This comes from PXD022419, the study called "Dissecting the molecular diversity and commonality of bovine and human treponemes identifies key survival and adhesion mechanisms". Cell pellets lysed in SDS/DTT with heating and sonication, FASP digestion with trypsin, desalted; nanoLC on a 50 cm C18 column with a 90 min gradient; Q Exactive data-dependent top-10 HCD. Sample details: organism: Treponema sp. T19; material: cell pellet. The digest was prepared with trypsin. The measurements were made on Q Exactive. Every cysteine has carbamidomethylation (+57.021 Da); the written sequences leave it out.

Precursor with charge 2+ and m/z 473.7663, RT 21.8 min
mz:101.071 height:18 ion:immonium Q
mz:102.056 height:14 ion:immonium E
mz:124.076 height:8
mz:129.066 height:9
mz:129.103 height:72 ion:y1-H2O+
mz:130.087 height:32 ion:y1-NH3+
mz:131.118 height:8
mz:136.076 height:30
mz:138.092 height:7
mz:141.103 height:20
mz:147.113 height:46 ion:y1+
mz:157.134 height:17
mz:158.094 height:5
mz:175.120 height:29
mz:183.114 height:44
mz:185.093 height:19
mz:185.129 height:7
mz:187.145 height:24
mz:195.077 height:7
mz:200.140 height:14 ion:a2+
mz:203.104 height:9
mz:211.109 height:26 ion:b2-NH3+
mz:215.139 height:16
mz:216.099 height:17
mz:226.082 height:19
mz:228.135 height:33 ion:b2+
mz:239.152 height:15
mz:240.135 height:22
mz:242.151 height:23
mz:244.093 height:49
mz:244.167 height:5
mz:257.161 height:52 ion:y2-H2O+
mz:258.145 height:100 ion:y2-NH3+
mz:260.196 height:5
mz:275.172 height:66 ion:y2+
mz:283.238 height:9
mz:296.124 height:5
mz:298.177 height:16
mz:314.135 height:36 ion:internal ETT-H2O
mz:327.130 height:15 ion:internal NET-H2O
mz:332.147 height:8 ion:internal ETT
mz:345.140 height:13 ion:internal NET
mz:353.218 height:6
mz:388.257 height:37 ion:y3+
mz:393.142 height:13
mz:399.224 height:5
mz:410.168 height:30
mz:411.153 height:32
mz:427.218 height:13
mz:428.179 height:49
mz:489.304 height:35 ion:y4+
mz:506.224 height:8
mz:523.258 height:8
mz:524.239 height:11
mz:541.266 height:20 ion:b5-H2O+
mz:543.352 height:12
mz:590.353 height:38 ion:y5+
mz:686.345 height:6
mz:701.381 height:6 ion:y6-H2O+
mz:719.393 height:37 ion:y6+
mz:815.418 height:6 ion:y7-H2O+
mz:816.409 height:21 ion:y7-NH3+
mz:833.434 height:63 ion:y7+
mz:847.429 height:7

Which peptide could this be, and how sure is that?
INETTIQK, 0.99

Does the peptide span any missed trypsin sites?
Zero missed sites.

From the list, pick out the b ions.
b2.

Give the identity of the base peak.
Ion: y2-NH3+. m/z: 258.145. Corresponds to the last 2 residues (QK), charge 1+ after loss of ammonia.

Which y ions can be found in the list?
y1, y2, y3, y4, y5, y6 and y7.